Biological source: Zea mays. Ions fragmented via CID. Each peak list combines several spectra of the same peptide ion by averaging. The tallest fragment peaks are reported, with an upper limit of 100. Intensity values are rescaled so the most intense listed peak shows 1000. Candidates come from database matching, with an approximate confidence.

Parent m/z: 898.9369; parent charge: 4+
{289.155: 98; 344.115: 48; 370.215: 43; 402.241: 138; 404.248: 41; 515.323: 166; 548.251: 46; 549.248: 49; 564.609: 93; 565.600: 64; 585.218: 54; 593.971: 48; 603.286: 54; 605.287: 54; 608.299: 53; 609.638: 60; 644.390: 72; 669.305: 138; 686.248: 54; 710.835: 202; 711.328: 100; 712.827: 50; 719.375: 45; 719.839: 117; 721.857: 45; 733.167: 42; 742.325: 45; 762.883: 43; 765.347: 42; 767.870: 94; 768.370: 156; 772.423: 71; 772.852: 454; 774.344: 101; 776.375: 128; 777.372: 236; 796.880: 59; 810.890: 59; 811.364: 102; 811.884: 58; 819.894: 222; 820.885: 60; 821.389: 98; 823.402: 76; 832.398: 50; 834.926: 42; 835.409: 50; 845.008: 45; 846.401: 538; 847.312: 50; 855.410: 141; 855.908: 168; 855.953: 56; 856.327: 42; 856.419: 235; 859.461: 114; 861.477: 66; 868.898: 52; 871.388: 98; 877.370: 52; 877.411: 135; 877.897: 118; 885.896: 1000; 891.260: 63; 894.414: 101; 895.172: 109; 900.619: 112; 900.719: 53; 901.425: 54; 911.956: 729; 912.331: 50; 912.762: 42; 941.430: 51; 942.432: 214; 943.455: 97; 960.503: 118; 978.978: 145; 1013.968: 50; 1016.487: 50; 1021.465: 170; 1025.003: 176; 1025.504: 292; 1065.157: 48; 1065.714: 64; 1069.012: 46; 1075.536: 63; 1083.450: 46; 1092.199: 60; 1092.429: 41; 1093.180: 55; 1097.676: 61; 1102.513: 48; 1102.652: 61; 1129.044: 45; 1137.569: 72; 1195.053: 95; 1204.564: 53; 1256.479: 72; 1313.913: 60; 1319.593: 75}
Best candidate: AMASHHSM(+15.99)IILETLSAIPEPQDEDTSEQLLNR
Chance of being right: 0.70
Other possibilities: AM(+15.99)ASHHSMIILETLSAIPEPQDEDTSEQLLNR 0.25
Localization is not certain.
Assignments for the first candidate: {"289.155": "y2", "402.241": "y3", "515.323": "y4", "548.251": "b10++", "608.299": "b17+++", "669.305": "b12++", "686.248": "internal PQDEDT", "710.835": "b13-H2O++", "711.328": "b13-H2O++ M+1", "719.839": "b13++", "772.423": "y6", "772.852": "y13++", "776.375": "b14++", "810.890": "b15-H2O++", "819.894": "b15++", "846.401": "b16-H2O++", "855.410": "b16++", "855.908": "b16++ M+1", "856.419": "b16++ M+2", "859.461": "y7", "877.411": "y15-NH3++", "877.897": "y15-NH3++ M+1", "885.896": "y15++", "894.414": "parent-H2O++++", "911.956": "b17++", "942.432": "y16++", "943.455": "y8-NH3", "960.503": "y8", "1021.465": "y18++", "1025.003": "b19++", "1025.504": "b19++ M+1", "1069.012": "y19-H2O++", "1075.536": "y9", "1129.044": "b21-NH3++", "1137.569": "b21++", "1195.053": "b22++", "1204.564": "y10", "1319.593": "y11"}